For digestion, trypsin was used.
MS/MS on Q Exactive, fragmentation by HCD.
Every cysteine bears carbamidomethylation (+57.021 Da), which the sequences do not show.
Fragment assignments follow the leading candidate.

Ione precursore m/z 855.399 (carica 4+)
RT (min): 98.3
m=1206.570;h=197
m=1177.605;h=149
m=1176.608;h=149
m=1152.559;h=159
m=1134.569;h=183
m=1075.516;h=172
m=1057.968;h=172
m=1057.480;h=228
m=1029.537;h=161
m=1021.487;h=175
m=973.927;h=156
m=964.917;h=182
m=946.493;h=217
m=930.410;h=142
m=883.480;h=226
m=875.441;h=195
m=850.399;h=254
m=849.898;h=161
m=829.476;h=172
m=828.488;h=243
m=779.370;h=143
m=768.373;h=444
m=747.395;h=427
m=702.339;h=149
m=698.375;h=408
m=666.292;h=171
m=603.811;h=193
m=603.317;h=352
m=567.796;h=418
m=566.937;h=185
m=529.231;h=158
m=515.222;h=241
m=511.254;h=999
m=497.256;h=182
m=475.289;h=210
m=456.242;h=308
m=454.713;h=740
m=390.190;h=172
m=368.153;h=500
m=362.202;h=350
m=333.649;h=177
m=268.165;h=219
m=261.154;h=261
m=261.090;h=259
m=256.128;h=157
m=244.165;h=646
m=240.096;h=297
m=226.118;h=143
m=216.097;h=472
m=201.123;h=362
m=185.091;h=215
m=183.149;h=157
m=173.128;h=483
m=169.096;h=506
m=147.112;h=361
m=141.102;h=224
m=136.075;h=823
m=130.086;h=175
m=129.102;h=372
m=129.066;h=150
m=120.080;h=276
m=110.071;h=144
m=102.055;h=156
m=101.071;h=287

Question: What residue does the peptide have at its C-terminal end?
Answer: Lysine, symbol K.

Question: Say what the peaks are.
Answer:
* 101.071 = Imm-Q
* 102.055 = Imm-E
* 110.071 = Imm-H
* 129.102 = y1-18
* 130.086 = y1-17
* 136.075 = Imm-Y
* 141.102 = internal PA-28
* 147.112 = y1
* 169.096 = internal PA
* 185.091 = internal SP
* 216.097 = internal SQ
* 256.128 = internal SPA
* 261.090 = internal ME
* 261.154 = y2
* 268.165 = internal PAV
* 333.649 = b5^2
* 362.202 = y3
* 390.190 = b6^2
* 454.713 = b7^2
* 475.289 = y4
* 511.254 = b8^2
* 529.231 = b4
* 566.937 = b14^3
* 567.796 = b9^2
* 603.317 = b10^2
* 666.292 = b5
* 702.339 = b12-18^2
* 747.395 = y7
* 768.373 = b13^2
* 779.370 = b6
* 849.898 = b14^2
* 850.399 = b14^2 isotope
* 875.441 = y8
* 946.493 = y9
* 964.917 = b16-17^2
* 1021.487 = b8
* 1057.480 = b18^2
* 1134.569 = b9
* 1206.570 = y11

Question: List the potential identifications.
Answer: RQEDHIELIASENYCSPAVMEAQGSQLTNK
Estimated probability: 99%

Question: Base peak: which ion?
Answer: Identity of m/z 511.254: b8^2 - the first 8 residues (RQEDHIEL), charge 2+.

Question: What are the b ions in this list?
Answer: b4, b5, b6, b7, b8, b9, b10, b13, b14 and b18.

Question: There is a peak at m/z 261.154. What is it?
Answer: m/z 261.154 is y2: the last 2 residues (NK), charge 1+.